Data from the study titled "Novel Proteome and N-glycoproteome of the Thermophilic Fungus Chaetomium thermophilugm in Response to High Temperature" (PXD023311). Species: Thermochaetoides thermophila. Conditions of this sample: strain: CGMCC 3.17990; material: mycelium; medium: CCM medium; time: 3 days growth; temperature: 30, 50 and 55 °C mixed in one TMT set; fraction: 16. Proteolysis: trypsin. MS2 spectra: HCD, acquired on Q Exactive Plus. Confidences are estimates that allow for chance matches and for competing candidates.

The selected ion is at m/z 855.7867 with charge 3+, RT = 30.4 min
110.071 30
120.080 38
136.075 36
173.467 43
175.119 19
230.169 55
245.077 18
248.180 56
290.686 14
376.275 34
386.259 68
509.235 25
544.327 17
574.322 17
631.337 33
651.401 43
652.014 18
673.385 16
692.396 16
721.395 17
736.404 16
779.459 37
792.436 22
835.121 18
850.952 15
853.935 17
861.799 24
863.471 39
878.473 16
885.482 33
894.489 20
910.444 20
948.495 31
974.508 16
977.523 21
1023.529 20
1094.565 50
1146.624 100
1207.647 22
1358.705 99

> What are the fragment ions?
175.119 y1, 721.395 y7, 792.436 y8, 863.471 y9, 1146.624 y12, 1358.705 y14, 736.404 y15(2+), 386.259 b2, 651.401 b5, 779.459 b6, 894.489 b7, 1023.529 b8, 1094.565 b9, 1207.647 b10, 245.077 int DE, 509.235 int PPAQD, 120.080 F immonium, 230.169 cleaved tag

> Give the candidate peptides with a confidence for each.
[TMT6plex]-GVPPAQDEAIPDPSVAAFGAALSR
How sure: secure
Other possibilities: none found

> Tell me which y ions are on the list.
y1, y7, y8, y9, y12, y14 and y15.

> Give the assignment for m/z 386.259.
Identity of m/z 386.259: b2 - the first 2 residues (GV), charge 1+.

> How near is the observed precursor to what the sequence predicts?
The expected m/z is 855.7885, making the error -2.1 ppm.